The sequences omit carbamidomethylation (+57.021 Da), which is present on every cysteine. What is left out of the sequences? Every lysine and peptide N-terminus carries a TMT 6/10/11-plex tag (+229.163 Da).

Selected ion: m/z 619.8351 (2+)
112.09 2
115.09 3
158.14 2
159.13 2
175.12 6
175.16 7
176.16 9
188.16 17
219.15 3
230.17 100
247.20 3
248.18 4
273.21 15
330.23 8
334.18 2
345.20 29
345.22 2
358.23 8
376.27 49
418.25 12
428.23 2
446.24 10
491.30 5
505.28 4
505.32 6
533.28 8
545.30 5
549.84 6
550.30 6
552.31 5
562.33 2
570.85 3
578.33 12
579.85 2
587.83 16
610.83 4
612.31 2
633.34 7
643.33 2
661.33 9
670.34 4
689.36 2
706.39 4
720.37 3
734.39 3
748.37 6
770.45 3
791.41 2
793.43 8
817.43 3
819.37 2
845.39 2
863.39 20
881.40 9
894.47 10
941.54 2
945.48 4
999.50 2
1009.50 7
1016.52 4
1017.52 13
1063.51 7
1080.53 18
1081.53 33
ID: DTSQSDK
Probability: 99%
Other contenders: -
Mods: only the fixed ones | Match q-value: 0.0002 | Species: Homo sapiens | Neutral mass: 1237.656 Da
Assigned peaks:
112.09 2 n/a
115.09 3 n/a
158.14 2 n/a
159.13 2 n/a
175.12 6 n/a
175.16 7 n/a
176.16 9 n/a
188.16 17 n/a
219.15 3 n/a
230.17 100 tag ion
247.20 3 n/a
248.18 4 n/a
273.21 15 n/a
330.23 8 n/a
334.18 2 n/a
345.20 29 b1
345.22 2 n/a
358.23 8 n/a
376.27 49 y1
418.25 12 a2
428.23 2 b2-H2O
446.24 10 b2
491.30 5 y2
505.28 4 a3
505.32 6 n/a
533.28 8 b3
545.30 5 n/a
549.84 6 n/a
550.30 6 n/a
552.31 5 n/a
562.33 2 n/a
570.85 3 n/a
578.33 12 y3
579.85 2 n/a
587.83 16 n/a
610.83 4 precursor-H2O++
612.31 2 n/a
633.34 7 a4
643.33 2 b4-H2O
661.33 9 b4
670.34 4 n/a
689.36 2 y4-NH3
706.39 4 y4
720.37 3 a5
734.39 3 n/a
748.37 6 b5
770.45 3 n/a
791.41 2 n/a
793.43 8 y5
817.43 3 n/a
819.37 2 n/a
845.39 2 b6-H2O
863.39 20 b6
881.40 9 n/a
894.47 10 y6
941.54 2 n/a
945.48 4 n/a
999.50 2 n/a
1009.50 7 n/a
1016.52 4 n/a
1017.52 13 n/a
1063.51 7 n/a
1080.53 18 n/a
1081.53 33 n/a

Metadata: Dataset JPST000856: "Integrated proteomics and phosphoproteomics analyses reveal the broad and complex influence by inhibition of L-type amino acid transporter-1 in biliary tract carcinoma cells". Taxon: Homo sapiens. The sample: strain: KKU-213; material: biliary tract cancer cells; extract: whole proteome. Enzyme used for proteolysis: trypsin. Run on Q Exactive.